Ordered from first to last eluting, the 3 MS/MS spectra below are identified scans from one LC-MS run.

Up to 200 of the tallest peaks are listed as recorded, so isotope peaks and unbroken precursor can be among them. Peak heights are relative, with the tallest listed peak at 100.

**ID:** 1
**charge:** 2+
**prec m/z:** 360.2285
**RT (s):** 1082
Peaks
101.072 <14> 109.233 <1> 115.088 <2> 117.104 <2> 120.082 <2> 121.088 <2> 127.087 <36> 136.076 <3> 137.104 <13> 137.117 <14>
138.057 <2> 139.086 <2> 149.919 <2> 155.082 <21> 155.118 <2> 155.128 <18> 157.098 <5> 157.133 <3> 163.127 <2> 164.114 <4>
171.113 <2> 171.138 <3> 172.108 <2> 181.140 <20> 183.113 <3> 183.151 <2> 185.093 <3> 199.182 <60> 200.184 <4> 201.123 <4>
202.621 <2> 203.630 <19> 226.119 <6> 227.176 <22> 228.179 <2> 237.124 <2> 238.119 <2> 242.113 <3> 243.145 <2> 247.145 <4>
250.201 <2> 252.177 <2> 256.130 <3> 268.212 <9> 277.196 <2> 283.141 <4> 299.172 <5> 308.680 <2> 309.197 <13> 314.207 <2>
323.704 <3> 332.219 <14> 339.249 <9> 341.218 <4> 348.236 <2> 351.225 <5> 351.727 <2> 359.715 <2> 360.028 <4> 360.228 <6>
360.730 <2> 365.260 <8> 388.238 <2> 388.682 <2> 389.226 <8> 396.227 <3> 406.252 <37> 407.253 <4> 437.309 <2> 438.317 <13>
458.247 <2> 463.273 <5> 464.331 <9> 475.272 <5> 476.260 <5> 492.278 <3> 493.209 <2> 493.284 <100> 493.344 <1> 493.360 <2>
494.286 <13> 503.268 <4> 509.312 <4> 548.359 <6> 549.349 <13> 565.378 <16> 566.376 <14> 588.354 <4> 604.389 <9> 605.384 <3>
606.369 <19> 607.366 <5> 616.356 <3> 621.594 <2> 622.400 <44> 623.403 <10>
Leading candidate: LLSPGAR(+6)
Probability: 0.99
Other possibilities: none
Precursor error: -1.2 ppm
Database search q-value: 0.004
Source protein: Catechol O-methyltransferase (COMT, P21964)
Species: Homo sapiens
Measured neutral mass: 718.442 Da
Order not fixed by the main ion series: none
Fragment ions: 127.087: internal PG-CO | 155.082: internal PG | 157.098: internal SP-CO | 163.127: y1-H2O | 164.114: y1-NH3 | 181.140: y1 | 183.113: internal LS-H2O | 185.093: internal SP | 199.182: a2 | 200.184: a2 M+1 | 201.123: internal LS | 203.630: y4²⁺ | 226.119: internal PGA | 227.176: b2 | 228.179: b2 M+1 | 242.113: internal SPG | 247.145: y5²⁺ | 252.177: y2 | 309.197: y3 | 314.207: b3 | 351.225: parent-H2O²⁺ | 351.727: parent-H2O²⁺ M+1 | 360.228: parent²⁺ | 360.730: parent²⁺ M+1 | 388.238: y4-H2O | 389.226: y4-NH3 | 406.252: y4 | 407.253: y4 M+1 | 475.272: y5-H2O | 476.260: y5-NH3 | 493.284: y5 | 494.286: y5 M+1 | 588.354: y6-H2O | 606.369: y6 | 607.366: y6 M+1

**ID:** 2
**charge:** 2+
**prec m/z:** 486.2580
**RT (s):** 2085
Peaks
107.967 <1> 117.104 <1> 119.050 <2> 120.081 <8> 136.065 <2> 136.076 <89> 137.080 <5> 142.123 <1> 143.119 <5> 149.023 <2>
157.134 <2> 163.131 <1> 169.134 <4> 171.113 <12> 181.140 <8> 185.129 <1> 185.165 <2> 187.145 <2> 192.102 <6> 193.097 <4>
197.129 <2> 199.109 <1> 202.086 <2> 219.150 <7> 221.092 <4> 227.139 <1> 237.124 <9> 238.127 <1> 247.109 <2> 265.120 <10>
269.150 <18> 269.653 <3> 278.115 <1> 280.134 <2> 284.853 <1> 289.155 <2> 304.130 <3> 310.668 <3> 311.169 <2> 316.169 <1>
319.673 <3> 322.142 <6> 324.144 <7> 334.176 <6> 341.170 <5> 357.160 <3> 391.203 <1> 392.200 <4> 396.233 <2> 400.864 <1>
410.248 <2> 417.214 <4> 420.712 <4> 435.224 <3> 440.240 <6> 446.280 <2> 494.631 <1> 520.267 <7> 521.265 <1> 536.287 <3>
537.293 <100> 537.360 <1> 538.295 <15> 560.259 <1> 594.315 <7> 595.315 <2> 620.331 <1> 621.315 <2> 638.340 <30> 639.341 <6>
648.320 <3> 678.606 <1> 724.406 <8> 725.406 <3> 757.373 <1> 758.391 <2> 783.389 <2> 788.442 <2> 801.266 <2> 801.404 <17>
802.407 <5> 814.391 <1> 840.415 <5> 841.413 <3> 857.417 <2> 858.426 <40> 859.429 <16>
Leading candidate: LGYTPVC(cam)R(+6)
Probability: 0.99
Other possibilities: none
Precursor error: +1.3 ppm
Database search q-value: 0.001
Source protein: Platelet-activating factor acetylhydrolase IB subunit alpha1 (PAFAH1B3, Q15102)
Species: Homo sapiens
Measured neutral mass: 970.501 Da
Order not fixed by the main ion series: none
Fragment ions: 136.076: imm(Y) | 137.080: imm(Y) M+1 | 143.119: a2 | 169.134: internal PV-CO | 171.113: b2 | 181.140: y1 | 193.097: internal GY-CO | 197.129: internal PV | 199.109: internal TP | 221.092: internal GY | 237.124: internal YT-CO | 238.127: internal YT-CO M+1 | 247.109: internal YT-H2O | 265.120: internal YT | 269.150: y4²⁺ | 269.653: y4²⁺ M+1 | 304.130: internal GYT-H2O | 310.668: y5-H2O²⁺ | 311.169: y5-H2O²⁺ M+1 | 316.169: b3-H2O | 319.673: y5²⁺ | 322.142: internal GYT | 324.144: y2-NH3 | 334.176: b3 | 341.170: y2 | 357.160: internal PVC(cam) | 392.200: y6-H2O²⁺ | 417.214: b4-H2O | 420.712: y7-H2O²⁺ | 435.224: b4 | 440.240: y3 | 520.267: y4-NH3 | 521.265: y4-NH3 M+1 | 537.293: y4 | 538.295: y4 M+1 | 620.331: y5-H2O | 621.315: y5-NH3 | 638.340: y5 | 639.341: y5 M+1 | 783.389: y6-H2O | 801.404: y6 | 802.407: y6 M+1 | 840.415: y7-H2O | 841.413: y7-H2O M+1 | 858.426: y7 | 859.429: y7 M+1

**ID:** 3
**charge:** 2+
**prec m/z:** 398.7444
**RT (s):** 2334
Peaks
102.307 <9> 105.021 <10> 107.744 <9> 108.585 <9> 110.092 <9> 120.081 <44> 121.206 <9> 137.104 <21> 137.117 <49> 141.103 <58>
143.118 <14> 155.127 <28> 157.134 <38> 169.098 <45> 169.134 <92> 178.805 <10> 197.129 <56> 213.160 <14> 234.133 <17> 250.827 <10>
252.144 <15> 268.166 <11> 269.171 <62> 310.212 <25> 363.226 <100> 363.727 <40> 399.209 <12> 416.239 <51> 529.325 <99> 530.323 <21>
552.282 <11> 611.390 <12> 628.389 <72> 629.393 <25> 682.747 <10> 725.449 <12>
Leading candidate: APVLFNK(+8)
Probability: 0.99
Other possibilities: none
Precursor error: +1.0 ppm
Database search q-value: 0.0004
Source protein: NAD(P) transhydrogenase, mitochondrial (NNT, Q13423)
Species: Homo sapiens
Measured neutral mass: 795.474 Da
Order not fixed by the main ion series: none
Fragment ions: 120.081: imm(F) | 137.117: y1-H2O | 141.103: a2 | 155.127: y1 | 169.098: b2 | 169.134: internal PV-CO | 197.129: internal PV | 213.160: internal VL | 252.144: y2-NH3 | 268.166: b3 | 269.171: y2 | 310.212: internal PVL | 363.226: y6²⁺ | 363.727: y6²⁺ M+1 | 416.239: y3 | 529.325: y4 | 530.323: y4 M+1 | 628.389: y5 | 629.393: y5 M+1 | 725.449: y6

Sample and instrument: The sample under study is from Homo sapiens. Sample details: strain: SNU-5; material: cells; health: stomach cancer; fraction: fraction 7. The protein sample was treated with trypsin for digestion. The fragmentation method was HCD, and the measurements were made on Q Exactive.